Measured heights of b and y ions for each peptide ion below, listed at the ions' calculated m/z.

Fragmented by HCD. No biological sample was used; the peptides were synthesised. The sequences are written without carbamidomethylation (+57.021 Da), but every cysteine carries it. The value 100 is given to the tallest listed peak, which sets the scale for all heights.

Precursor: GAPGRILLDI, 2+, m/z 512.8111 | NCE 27
129.066 [5%] <b2>
132.102 [11%] <y1>
226.119 [1%] <b3>
247.129 [23%] <y2>
333.208 [1%] <b7++>
360.213 [3%] <y3>
389.750 [1%] <b8++>
439.241 [1%] <b5>
447.264 [1%] <b9++>
448.782 [100%] <y8++>
473.297 [1%] <y4>
484.300 [1%] <y9++>
552.325 [2%] <b6>
665.409 [10%] <b7>
742.482 [1%] <y6>
778.493 [17%] <b8>
799.504 [6%] <y7>
893.520 [15%] <b9>
896.556 [25%] <y8>

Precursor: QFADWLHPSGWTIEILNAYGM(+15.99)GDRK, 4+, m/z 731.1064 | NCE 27
147.113 [17%] <y1>
159.092 [32%] <y4+++>
276.134 [10%] <b2>
303.214 [17%] <y2>
421.695 [12%] <y7++>
457.213 [12%] <y8++>
570.777 [21%] <y10++>
627.319 [25%] <y11++>
675.335 [35%] <y18+++>
679.319 [23%] <y6>
691.840 [42%] <y12++>
713.831 [8%] <b12++>
721.021 [31%] <y19+++>
748.382 [30%] <y13++>
758.716 [8%] <y20+++>
761.362 [9%] <b6>
798.906 [15%] <y14++>
820.742 [35%] <y21+++>
842.383 [15%] <y7>
859.085 [45%] <y22+++>
882.764 [75%] <y23+++>
898.421 [12%] <b7>
913.420 [10%] <y8>
963.973 [9%] <y17++>
1012.499 [100%] <y18++>
1027.463 [28%] <y9>
1081.028 [9%] <y19++>

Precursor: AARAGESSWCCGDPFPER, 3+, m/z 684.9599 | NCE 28
143.081 [1%] <b2>
175.119 [7%] <y1>
299.183 [4%] <b3>
304.162 [1%] <y2>
323.171 [17%] <y5++>
365.678 [1%] <b8++>
380.685 [1%] <y6++>
401.214 [36%] <y3>
458.717 [5%] <b9++>
489.211 [6%] <y8++>
538.733 [5%] <b10++>
548.283 [6%] <y4>
556.284 [8%] <b6>
569.226 [10%] <y9++>
618.748 [1%] <b11++>
643.316 [8%] <b7>
645.336 [100%] <y5>
662.266 [1%] <y10++>
704.772 [8%] <b13++>
705.782 [1%] <y11++>
730.348 [31%] <b8>
760.362 [6%] <y6>
817.384 [24%] <y7>
826.833 [1%] <b15++>
916.427 [35%] <b9>
977.415 [31%] <y8>
1076.458 [17%] <b10>
1137.445 [16%] <y9>
1236.488 [1%] <b11>
1408.537 [7%] <b13>
1410.557 [2%] <y11>

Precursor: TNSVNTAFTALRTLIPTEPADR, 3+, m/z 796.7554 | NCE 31
175.119 [70%] <y1>
216.098 [99%] <b2>
303.130 [53%] <b3>
393.193 [27%] <y7++>
458.236 [45%] <y4>
777.436 [25%] <y14++>
785.379 [100%] <y7>
850.970 [69%] <y15++>
886.489 [59%] <y16++>
898.463 [25%] <y8>
937.013 [26%] <y17++>
994.034 [91%] <y18++>
1043.568 [27%] <y19++>
1087.084 [48%] <y20++>

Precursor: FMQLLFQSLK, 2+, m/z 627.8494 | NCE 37
147.113 [43%] <y1>
260.197 [23%] <y2>
279.116 [34%] <b2>
347.229 [65%] <y3>
407.175 [43%] <b3>
475.287 [41%] <y4>
520.259 [5%] <b4>
622.356 [100%] <y5>
735.440 [84%] <y6>
848.524 [65%] <y7>
976.583 [27%] <y8>
1107.623 [5%] <y9>

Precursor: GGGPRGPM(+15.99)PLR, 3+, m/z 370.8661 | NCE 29
115.050 [14%] <b2>
172.072 [4%] <b3>
175.119 [22%] <y1>
193.132 [6%] <y3++>
288.203 [3%] <y2>
290.154 [18%] <b7++>
315.176 [3%] <y5++>
385.256 [100%] <y3>
421.737 [3%] <y7++>
425.226 [3%] <b5>
470.263 [31%] <y8++>
482.247 [7%] <b6>
498.774 [35%] <y9++>
527.285 [5%] <y10++>
532.291 [5%] <y4>